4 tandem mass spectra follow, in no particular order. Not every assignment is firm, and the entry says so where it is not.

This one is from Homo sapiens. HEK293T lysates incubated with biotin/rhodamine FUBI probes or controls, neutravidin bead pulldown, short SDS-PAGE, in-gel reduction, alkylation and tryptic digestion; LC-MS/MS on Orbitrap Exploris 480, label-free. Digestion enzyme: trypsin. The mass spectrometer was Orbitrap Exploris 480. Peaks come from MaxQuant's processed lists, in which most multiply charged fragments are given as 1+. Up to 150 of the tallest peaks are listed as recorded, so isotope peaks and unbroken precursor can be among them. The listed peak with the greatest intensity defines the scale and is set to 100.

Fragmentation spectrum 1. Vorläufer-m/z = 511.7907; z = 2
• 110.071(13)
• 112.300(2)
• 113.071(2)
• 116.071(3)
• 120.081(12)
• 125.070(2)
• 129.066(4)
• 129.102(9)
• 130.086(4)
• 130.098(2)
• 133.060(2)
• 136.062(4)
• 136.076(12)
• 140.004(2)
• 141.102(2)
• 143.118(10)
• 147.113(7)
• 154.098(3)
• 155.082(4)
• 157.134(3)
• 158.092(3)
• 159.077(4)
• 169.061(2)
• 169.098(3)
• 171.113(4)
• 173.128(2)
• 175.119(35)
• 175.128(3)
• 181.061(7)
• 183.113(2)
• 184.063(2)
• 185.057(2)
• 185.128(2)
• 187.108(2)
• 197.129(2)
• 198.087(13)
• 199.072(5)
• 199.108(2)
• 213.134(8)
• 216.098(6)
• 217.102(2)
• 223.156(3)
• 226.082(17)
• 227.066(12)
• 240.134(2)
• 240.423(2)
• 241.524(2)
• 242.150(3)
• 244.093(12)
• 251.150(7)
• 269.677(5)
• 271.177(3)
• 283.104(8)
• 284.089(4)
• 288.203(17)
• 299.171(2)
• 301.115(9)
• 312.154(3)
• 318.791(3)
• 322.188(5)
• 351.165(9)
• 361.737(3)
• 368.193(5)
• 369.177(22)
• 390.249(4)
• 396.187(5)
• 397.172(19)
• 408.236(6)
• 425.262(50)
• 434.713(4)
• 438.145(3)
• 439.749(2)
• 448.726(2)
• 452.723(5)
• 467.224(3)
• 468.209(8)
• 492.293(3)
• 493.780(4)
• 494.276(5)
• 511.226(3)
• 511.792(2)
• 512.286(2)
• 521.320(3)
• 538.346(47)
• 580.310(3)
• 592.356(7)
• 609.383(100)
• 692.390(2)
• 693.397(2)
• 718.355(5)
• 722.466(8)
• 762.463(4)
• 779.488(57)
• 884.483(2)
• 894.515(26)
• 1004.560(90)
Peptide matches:
1. QDGLALHIR - 0.99
Modifications: none
Formula: C44H75N15O13
Monoisotopic mass: 1021.5669 Da
Mass error: -0.0 ppm
Protein match: Acetyl-CoA carboxylase 1 (ACACA, Q13085)
Position in protein: 68-76
Peak annotations:
609.383	y5
779.488	y7
425.262	y3
538.346	y4
175.119	y1
894.515	y8
397.172	b4-17
288.203	y2
226.082	b2-18
110.071	imm. H
244.093	b2
227.066	b2-17
143.118	int. GL-28
301.115	b3
468.209	b5-17
722.466	y6
283.104	b3-18
251.150	int. LH
592.356	y5-17
408.236	y3-17
216.098	a2
269.677	y4^2+
718.355	b7-17
396.187	b4-18
322.188	int. ALH
368.193	b7^2+
284.089	b3-17
171.113	int. GL
762.463	y7-17
390.249	y7^2+
158.092	y1-17
467.224	b5-18
521.320	y4-17
580.310	b6-18
242.150	int. GLA
157.134	int. LA-28
271.177	y2-17
361.737	y6^2+
223.156	int. LH-28
511.792	precursor^2+
185.128	int. LA
512.286	precursor^2+ isotope
217.102	a2 isotope

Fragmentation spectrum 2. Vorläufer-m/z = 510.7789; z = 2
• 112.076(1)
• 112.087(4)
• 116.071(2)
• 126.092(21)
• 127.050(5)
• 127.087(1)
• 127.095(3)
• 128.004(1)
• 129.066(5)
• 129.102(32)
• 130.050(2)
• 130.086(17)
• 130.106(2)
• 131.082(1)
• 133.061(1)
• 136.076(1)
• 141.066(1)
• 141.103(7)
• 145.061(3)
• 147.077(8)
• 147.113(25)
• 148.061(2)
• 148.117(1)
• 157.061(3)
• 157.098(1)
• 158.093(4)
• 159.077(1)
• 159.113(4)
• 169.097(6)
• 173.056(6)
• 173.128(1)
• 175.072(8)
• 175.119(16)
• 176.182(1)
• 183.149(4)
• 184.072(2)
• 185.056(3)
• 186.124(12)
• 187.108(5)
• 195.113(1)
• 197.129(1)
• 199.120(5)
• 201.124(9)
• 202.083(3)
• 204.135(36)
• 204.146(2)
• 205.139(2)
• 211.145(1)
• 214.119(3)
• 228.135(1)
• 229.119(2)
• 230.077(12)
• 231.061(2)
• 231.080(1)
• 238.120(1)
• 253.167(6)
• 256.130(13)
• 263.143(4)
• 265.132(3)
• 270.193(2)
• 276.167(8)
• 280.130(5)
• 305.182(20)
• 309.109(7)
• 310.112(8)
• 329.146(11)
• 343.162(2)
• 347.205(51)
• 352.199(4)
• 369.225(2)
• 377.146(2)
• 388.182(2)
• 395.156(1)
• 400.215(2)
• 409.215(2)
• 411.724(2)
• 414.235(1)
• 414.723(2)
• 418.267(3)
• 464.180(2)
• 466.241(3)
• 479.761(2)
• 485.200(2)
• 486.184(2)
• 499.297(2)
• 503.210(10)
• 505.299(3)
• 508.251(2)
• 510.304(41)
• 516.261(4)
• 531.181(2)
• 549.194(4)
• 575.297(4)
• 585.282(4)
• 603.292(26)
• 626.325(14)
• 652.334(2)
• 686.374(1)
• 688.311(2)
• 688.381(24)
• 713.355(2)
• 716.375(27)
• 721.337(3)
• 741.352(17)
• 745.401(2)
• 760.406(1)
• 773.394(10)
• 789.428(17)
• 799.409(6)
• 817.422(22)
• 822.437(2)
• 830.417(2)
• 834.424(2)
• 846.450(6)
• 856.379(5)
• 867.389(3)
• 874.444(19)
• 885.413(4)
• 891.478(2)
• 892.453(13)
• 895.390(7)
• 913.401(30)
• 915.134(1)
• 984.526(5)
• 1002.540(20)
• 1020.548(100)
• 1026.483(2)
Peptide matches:
1. Q[+0.9840]TCIRIGTK - 0.60
2. Q[+0.9840]TCRIIGTK - 0.10
3. something else - 0.30
Peak annotations, assuming the first:
1020.548	precursor
129.102	y1-18
716.375	b6
603.292	b5
147.113	y1
688.381	a6
305.182	y3
874.444	b8
130.086	y1-17
773.394	b7
201.124	y4-17^2+
846.450	a8
575.297	a5
585.282	b5-18
112.087	imm. R-17
418.267	y4
745.401	a7
130.106	y1-18 isotope
148.117	y1 isotope

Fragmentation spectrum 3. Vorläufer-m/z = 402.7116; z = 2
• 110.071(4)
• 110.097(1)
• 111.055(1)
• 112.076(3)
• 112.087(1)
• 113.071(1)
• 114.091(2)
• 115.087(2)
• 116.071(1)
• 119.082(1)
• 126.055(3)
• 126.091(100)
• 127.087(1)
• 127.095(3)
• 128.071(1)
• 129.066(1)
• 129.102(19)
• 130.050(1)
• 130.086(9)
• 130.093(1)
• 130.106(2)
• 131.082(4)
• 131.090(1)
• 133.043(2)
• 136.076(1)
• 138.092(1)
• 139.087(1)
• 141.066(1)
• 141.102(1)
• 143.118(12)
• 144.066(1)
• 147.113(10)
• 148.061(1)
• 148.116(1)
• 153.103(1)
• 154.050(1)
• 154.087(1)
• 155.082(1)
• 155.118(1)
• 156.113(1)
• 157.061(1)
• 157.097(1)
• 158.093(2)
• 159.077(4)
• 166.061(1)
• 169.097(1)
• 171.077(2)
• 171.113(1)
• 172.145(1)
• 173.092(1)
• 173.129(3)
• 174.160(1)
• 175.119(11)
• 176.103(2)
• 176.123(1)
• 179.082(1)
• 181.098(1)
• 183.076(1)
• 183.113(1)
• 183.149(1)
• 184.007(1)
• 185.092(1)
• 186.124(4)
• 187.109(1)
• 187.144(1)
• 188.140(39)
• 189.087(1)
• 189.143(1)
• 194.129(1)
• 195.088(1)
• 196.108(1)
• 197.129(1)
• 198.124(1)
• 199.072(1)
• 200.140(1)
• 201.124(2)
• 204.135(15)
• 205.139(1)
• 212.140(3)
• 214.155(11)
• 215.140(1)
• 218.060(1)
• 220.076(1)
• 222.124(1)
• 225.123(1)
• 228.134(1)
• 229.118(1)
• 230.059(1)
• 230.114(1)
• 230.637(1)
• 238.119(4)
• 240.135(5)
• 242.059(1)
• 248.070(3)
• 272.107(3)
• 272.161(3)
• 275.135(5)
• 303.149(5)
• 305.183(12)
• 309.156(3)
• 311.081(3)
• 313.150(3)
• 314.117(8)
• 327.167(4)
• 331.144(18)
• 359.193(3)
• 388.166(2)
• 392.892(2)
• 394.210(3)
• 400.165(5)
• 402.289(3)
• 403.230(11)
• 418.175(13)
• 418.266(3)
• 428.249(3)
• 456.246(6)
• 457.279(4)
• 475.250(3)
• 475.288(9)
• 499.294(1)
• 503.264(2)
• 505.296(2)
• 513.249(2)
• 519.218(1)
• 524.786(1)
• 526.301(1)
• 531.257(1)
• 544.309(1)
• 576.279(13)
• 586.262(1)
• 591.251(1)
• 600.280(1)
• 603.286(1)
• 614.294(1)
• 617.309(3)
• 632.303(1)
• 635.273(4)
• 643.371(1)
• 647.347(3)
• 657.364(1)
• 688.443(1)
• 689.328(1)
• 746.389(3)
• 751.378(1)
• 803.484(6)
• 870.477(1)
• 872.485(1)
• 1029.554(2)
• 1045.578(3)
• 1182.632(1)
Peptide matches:
1. IGGSGMPGK picked at isotope +1 - 0.65
2. something else - 0.35
Peak annotations:
129.102	y1-18
204.135	y2
576.279	y6
143.118	a2
147.113	y1
130.086	y1-17
186.124	y2-18
187.109	y2-17
205.139	y2 isotope
171.113	b2
148.116	y1 isotope
228.134	b3
200.140	a3
153.103	b2-18
600.280	b7

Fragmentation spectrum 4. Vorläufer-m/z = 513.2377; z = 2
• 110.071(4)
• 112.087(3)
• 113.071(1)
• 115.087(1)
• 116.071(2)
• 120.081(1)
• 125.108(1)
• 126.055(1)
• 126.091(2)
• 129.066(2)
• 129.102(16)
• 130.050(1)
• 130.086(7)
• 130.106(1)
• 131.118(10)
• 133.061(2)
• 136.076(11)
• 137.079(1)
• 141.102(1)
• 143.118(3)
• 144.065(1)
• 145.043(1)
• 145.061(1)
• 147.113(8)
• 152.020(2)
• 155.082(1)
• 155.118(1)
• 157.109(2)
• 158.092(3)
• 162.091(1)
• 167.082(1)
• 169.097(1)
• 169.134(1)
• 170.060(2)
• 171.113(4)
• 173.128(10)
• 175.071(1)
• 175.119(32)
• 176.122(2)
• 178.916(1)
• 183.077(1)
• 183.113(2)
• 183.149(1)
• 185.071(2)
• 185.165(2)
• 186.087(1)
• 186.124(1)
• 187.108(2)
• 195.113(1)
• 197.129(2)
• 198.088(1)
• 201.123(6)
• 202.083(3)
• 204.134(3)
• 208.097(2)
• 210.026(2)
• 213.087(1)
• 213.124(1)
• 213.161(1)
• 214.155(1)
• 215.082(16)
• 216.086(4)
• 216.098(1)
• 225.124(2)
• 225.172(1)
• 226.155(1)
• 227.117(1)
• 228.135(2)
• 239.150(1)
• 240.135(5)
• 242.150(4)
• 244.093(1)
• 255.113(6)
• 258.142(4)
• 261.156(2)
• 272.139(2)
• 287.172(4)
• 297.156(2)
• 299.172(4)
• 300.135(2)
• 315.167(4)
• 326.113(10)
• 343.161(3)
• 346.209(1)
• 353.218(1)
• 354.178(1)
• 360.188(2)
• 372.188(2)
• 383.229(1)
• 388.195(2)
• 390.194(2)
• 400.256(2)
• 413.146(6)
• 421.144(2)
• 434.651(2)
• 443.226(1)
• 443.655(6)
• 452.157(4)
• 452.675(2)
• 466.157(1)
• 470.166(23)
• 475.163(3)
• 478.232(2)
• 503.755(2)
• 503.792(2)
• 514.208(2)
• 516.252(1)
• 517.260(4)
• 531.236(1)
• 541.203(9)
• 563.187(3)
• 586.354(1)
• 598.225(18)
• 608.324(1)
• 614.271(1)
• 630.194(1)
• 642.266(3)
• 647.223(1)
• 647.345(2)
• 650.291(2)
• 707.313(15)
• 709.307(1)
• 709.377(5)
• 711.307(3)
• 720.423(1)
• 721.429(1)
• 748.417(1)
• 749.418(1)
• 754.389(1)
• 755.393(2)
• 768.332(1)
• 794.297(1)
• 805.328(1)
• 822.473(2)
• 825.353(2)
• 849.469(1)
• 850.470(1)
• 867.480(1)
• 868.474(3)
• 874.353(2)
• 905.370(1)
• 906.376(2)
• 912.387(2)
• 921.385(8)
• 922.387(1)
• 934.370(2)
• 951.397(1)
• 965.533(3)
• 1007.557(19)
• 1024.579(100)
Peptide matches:
1. LSGGLGAGSC[+47.9847]R - 0.40
2. something else - 0.60
Peak annotations:
175.119	y1
470.166	y4
598.225	y6
173.128	a2
326.113	y2
541.203	y5
413.146	y3
201.123	b2
240.135	b3-18
242.150	int. LGA
258.142	b3
299.172	int. GLGA
287.172	a4
315.167	b4
452.157	y4-18
112.087	imm. R-17
202.083	int. SGG
711.307	y7
158.092	y1-17
183.113	b2-18
912.387	y10
176.122	y1 isotope
228.135	int. GGL
825.353	y9
157.109	y1-18
297.156	b4-18
186.087	int. GAG
198.088	int. AGS-18
216.098	int. AGS
768.332	y8